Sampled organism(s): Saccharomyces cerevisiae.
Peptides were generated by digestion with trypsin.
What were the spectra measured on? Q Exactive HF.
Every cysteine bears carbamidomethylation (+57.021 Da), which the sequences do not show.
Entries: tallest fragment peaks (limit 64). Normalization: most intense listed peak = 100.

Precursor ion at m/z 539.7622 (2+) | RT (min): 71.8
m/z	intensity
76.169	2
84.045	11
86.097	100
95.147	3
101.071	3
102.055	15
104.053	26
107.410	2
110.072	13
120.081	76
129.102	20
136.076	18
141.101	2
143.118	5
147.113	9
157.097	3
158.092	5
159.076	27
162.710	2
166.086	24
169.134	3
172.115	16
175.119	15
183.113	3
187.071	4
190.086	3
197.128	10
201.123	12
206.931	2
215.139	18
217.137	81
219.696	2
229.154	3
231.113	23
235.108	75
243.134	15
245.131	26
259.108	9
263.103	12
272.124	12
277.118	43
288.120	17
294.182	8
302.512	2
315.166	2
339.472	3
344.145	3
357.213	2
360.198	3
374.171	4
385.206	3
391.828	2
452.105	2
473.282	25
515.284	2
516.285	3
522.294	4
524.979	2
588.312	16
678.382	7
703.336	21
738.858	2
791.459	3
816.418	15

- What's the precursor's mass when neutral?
  Multiplying (m/z − 1.00728) by 2 gives a neutral mass of 1077.510 Da.

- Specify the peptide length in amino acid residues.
  9 residues in total.

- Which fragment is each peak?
  * 86.097 = L/I immonium
* 120.081 = F immonium
* 158.092 = y1-NH3
* 175.119 = y1
* 235.108 = a2
* 263.103 = b2
* 344.145 = int(IDD)
* 360.198 = y3
* 473.282 = y4
* 588.312 = y5
* 703.336 = y6
* 816.418 = y7

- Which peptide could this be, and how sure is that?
  DFIDDLNAR (99%)

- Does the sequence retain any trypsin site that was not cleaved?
  None.